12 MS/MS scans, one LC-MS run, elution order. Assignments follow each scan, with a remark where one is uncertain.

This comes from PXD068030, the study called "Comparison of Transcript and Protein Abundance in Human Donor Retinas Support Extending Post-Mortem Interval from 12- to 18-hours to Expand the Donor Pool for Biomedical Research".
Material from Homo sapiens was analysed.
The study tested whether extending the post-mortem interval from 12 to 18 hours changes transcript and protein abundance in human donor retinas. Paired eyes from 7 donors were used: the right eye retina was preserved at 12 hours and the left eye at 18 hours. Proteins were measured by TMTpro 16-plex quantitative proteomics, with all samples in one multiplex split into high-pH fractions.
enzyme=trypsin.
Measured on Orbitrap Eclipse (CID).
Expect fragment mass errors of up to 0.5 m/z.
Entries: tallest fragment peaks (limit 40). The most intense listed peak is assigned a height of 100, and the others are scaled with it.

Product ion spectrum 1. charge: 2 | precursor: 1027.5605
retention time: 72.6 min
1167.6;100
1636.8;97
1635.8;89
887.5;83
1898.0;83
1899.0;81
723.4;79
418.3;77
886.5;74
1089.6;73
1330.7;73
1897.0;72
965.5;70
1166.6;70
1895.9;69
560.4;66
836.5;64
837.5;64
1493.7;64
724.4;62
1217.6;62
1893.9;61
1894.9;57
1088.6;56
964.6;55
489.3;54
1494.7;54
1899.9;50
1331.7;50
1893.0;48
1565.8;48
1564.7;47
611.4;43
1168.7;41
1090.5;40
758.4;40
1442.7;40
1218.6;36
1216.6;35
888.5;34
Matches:
  [+304.2071]-IAAYLQSDQFC[+57.0215]K[+304.2071] with an M+2 precursor (prob. 40%)
  [+304.2071]-IAAYLQ[+0.9840]SDQFC[+57.0215]K[+304.2071] with an M+1 precursor (prob. 35%)
  [+304.2071]-IAAYLQSDQ[+0.9840]FC[+57.0215]K[+304.2071] with an M+1 precursor (prob. 20%)
A deamidated peptide is hard to tell from a heavier isotope of the unmodified one.
Peak identities, assuming the first: b4 723.4 | b1 418.3 | y4 886.5 | b8 1166.6 | b3 560.4 | b5 836.5 | y6 1088.6 | b6 964.6 | b2 489.3 | y2 611.4 | y3 758.4 | y7 1216.6

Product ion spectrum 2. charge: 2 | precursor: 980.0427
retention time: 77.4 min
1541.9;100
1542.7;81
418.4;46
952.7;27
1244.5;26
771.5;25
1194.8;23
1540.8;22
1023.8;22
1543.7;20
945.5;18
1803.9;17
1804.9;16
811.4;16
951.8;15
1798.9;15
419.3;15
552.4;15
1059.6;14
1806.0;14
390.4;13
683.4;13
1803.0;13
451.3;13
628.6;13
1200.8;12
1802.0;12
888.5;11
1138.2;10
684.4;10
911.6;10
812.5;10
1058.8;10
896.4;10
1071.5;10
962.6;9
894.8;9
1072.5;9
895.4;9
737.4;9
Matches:
  [+304.2071]-LPLMEC[+57.0215]VQ[+0.9840]MTK[+304.2071] (prob. 85%)
  [+304.2071]-LPLMEC[+57.0215]VQMTK[+304.2071] with an M+1 precursor (prob. 5%)
A deamidated peptide is hard to tell from a heavier isotope of the unmodified one.
Mods: a TMTpro tag on the N-terminus, carbamidomethylation on C6, deamidation on Q8 and a TMTpro tag on K11
Formula: C73[13C]14H149N15[15N]4O24S3
Explained intensity: 51%
Peak identities, assuming the first: y10 1541.9 | y10 iso1 1542.7 | b1 418.4 | y10++ 771.5 | b1 iso1 419.3 | y2 552.4 | a1 390.4 | y3 683.4 | y1 451.3 | b3 628.6 | y7 1200.8 | b5 888.5 | y5 911.6 | y4 812.5 | y6 1071.5

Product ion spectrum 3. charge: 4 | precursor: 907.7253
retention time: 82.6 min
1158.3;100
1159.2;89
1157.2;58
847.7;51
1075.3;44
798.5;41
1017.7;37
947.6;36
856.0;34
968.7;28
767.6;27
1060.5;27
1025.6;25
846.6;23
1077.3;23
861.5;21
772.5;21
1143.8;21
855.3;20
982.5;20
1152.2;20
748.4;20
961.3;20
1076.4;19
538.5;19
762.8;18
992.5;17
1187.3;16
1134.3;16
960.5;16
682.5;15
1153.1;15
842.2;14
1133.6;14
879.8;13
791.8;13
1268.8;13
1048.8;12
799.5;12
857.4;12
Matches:
  [+304.2071]-ADQELMTYSHDNIIC[+57.0215]GITSVSFSK[+304.2071]SGR with an M+3 precursor (prob. 60%)
Peak identities: b11++ 798.5 | b14++ 968.7 | b16++ 1077.3 | b5 861.5 | b12++ 855.3 | b4 748.4 | b6 992.5 | b17++ 1133.6 | b15++ 1048.8

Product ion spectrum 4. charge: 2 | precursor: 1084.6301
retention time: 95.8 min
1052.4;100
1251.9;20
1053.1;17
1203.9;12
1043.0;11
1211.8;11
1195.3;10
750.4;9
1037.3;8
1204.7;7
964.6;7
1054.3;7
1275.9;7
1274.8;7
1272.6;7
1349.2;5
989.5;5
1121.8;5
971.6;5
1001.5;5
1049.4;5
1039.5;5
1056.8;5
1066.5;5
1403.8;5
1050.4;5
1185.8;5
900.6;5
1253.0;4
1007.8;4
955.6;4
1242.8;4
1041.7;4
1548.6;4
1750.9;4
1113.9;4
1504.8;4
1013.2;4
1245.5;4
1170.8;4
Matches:
  [+304.2071]-LM[+15.9949]VTGAAPVSATVLTFLR with an M+1 precursor (prob. 60%)
Peak identities: y11 1203.9 | y11 iso1 1204.7 | b7 964.6 | y12 1274.8 | y11-H2O 1185.8 | y9 1007.8

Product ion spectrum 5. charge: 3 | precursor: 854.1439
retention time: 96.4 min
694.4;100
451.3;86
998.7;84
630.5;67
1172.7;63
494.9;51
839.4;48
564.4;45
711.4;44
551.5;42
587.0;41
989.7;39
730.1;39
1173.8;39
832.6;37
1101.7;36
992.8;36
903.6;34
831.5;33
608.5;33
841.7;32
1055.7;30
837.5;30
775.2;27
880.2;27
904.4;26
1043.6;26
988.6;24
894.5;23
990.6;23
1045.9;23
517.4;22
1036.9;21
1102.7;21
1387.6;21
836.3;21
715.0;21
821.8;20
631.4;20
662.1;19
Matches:
  [+304.2071]-VILPNFLAN[+0.9840]GGDGFQM[+15.9949]IK[+304.2071] with an M+1 precursor (prob. 90%)
Mods: a TMTpro tag on the N-terminus, deamidation on N9, oxidation on M16 and a TMTpro tag on K18
Formula: C105[13C]14H189N23[15N]4O32S
Explained intensity: 58%
Peak identities: y10++ 694.4 | y1 451.3 | b16++ 998.7 | b3 630.5 | b8 1172.7 | y4 839.4 | y2 564.4 | y3 711.4 | b16-H2O++ 989.7 | y11++ 730.1 | b8 iso1 1173.8 | b7 1101.7 | y8++ 608.5 | y6 1043.6 | b6 988.6 | b2 517.4 | b7 iso1 1102.7 | y10 1387.6 | b3 iso1 631.4

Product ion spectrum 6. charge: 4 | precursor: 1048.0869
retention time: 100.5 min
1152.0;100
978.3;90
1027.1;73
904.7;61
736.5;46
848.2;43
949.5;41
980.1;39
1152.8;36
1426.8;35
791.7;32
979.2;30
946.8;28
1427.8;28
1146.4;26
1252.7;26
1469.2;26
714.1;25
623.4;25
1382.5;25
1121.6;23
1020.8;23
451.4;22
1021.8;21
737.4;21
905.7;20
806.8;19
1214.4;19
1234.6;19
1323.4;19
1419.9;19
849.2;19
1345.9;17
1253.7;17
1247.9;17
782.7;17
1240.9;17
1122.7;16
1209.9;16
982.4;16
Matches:
  [+304.2071]-GITSVVPSHQATVLLFEPSNGTLLAVMDGNVITAK[+304.2071] with an M+1 precursor (prob. 80%)
  [+304.2071]-GITSVVPSHQATVLLFEPSN[+0.9840]GTLLAVMDGNVITAK[+304.2071] (prob. 5%)
A deamidated peptide is hard to tell from a heavier isotope of the unmodified one.
Peak identities, assuming the first: b16++ 978.3 | b15++ 904.7 | y4 736.5 | b14++ 848.2 | y6 949.5 | b13++ 791.7 | y9 1252.7 | b26++ 1469.2 | y3 623.4 | y8 1121.6 | y1 451.4 | y4 iso1 737.4 | y9-H2O 1234.6 | y9 iso1 1253.7 | y21++ 1247.9 | y8 iso1 1122.7

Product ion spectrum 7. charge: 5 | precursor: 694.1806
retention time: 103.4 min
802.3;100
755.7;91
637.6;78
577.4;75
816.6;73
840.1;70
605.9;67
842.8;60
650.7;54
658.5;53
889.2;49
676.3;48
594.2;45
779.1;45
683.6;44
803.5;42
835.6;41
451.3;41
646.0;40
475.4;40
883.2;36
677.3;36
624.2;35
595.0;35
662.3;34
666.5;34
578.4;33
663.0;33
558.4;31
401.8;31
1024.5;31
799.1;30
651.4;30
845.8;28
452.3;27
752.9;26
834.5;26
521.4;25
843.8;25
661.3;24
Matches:
  [+304.2071]-DTPALFNFTTQELSSNPPLATILIPPHAR with an M+1 precursor (prob. 90%)
Mods: a TMTpro tag on the N-terminus
Formula: C152[13C]7H250N38[15N]2O46
Explained intensity: 26%
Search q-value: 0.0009
Peak identities: b5 802.3 | y14++ 755.7 | y5 577.4 | y16++ 842.8 | y5 iso1 578.4 | y15++ 799.1 | y21+++ 752.9 | b2 521.4 | a4 661.3

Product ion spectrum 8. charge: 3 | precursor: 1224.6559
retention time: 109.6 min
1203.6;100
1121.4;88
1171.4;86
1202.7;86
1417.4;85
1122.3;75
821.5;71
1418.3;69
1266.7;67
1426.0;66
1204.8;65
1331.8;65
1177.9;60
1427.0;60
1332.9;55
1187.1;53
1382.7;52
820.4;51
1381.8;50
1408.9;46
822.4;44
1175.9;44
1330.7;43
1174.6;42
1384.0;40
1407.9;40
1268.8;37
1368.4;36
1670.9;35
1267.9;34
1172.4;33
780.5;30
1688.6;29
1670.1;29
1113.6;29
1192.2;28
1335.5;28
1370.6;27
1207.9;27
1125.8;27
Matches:
  [+304.2071]-M[+15.9949]LSQPYLLDPSITLGQYVQPQGVSVVDFVR with an M+2 precursor (prob. 50%)
Peak identities: b17++ 1121.4 | y11 1202.7 | y7 821.5 | b8 1266.7 | b9 iso1 1382.7 | b9 1381.8 | y7 iso1 822.4 | y12 1330.7 | b8 iso1 1267.9 | b4 780.5

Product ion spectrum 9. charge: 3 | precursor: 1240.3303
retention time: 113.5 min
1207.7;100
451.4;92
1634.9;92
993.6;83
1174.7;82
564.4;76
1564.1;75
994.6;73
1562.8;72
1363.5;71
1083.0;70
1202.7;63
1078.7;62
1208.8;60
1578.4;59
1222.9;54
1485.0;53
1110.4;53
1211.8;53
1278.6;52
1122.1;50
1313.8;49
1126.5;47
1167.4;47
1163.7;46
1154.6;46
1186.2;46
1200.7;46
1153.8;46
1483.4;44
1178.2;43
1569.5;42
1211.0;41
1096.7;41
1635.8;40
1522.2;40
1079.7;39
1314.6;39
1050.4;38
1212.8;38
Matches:
  [+304.2071]-ANLNYIGLDGNIGC[+57.0215]LVNGAGLAM[+15.9949]ATMDIIK[+304.2071] with an M+2 precursor (prob. 50%)
  [+304.2071]-ANLNYIGLDGNIGC[+57.0215]LVNGAGLAMATM[+15.9949]DIIK[+304.2071] with an M+2 precursor (prob. 35%)
Same sequence; the site is what is uncertain.
Peak identities, assuming the first: y1 451.4 | b6 993.6 | y2 564.4 | b12 1562.8 | b21++ 1202.7 | b9 1278.6 | y9 1313.8 | b8 1163.7

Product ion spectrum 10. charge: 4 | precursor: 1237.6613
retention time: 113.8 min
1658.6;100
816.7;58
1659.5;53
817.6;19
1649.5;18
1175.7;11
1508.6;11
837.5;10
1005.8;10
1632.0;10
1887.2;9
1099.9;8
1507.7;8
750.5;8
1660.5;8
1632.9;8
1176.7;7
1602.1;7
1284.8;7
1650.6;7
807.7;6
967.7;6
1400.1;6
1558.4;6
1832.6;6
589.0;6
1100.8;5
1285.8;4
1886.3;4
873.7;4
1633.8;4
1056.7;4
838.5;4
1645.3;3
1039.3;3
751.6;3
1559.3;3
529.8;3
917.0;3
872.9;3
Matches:
  [+304.2071]-EGPFPLILLPQFGGYWIEGTNHEITSIPETEPLQSPTTK[+304.2071] with an M+2 precursor (prob. 55%)
Peak identities: y12++ 816.7 | y8 1175.7 | y5 837.5 | y12 1632.0 | b24++ 1507.7 | y4 750.5 | y12 iso1 1632.9 | y8 iso1 1176.7 | b9 1284.8 | b9 iso1 1285.8 | y5 iso1 838.5 | y27++ 1645.3 | y4 iso1 751.6

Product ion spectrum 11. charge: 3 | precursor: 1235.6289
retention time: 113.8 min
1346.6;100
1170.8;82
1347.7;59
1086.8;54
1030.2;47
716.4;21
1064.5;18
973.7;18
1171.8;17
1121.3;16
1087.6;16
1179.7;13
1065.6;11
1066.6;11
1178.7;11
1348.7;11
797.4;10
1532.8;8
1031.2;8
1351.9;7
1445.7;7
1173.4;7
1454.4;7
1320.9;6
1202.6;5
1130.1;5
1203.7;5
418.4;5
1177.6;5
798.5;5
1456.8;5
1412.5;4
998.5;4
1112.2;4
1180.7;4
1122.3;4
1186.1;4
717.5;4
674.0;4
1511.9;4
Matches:
  [+304.2071]-LGPGSPPGVWVC[+57.0215]STDMLLSVPANPGISWDSFR with an M+1 precursor (prob. 90%)
Mods: a TMTpro tag on the N-terminus and carbamidomethylation on C12
Formula: C161[13C]7H256N40[15N]2O48S2
Explained intensity: 82%
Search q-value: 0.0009
Peak identities: y12 1346.6 | b20-H2O++ 1170.8 | y12 iso1 1347.7 | b18++ 1086.8 | b17++ 1030.2 | b5 716.4 | y9 1064.5 | b16++ 973.7 | b19-H2O++ 1121.3 | b20++ 1179.7 | y9 iso1 1065.6 | y10 1178.7 | y6 797.4 | y14 1532.8 | b11 1351.9 | y13 1445.7 | b26++ 1454.4 | b23++ 1320.9 | b19++ 1130.1 | b1 418.4 | y6 iso1 798.5 | b5 iso1 717.5 | y12++ 674.0 | b12 1511.9

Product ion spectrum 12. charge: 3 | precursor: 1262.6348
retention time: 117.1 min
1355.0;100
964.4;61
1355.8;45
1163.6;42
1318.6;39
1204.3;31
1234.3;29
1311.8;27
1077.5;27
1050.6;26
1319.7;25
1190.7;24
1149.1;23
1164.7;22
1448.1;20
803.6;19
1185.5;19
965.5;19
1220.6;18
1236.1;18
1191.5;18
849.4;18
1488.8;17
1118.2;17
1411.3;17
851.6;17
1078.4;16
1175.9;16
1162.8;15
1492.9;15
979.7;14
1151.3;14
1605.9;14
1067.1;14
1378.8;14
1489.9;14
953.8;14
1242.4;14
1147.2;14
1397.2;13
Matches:
  [+304.2071]-SFAAGIQALGGTNINDAM[+15.9949]LMAVQLLDSSNQEER with an M+1 precursor (prob. 50%)
  [+304.2071]-SFAAGIQALGGTNINDAMLM[+15.9949]AVQLLDSSNQEER with an M+1 precursor (prob. 40%)
Same sequence; the site is what is uncertain.
Peak identities, assuming the first: b24++ 1355.0 | y8 964.4 | b9 1163.6 | y11 1318.6 | y21++ 1204.3 | b22++ 1234.3 | y24++ 1311.8 | y9 1077.5 | b8 1050.6 | y11 iso1 1319.7 | y10 1190.7 | b20++ 1149.1 | b9 iso1 1164.7 | b14++ 803.6 | y8 iso1 965.5 | b10 1220.6 | y10 iso1 1191.5 | y7 849.4 | y13 1488.8 | b25++ 1411.3 | b6 851.6 | y9 iso1 1078.4 | b13 1492.9 | b7 979.7 | b14 1605.9 | b12 1378.8 | y13 iso1 1489.9 | b17++ 953.8 | y20++ 1147.2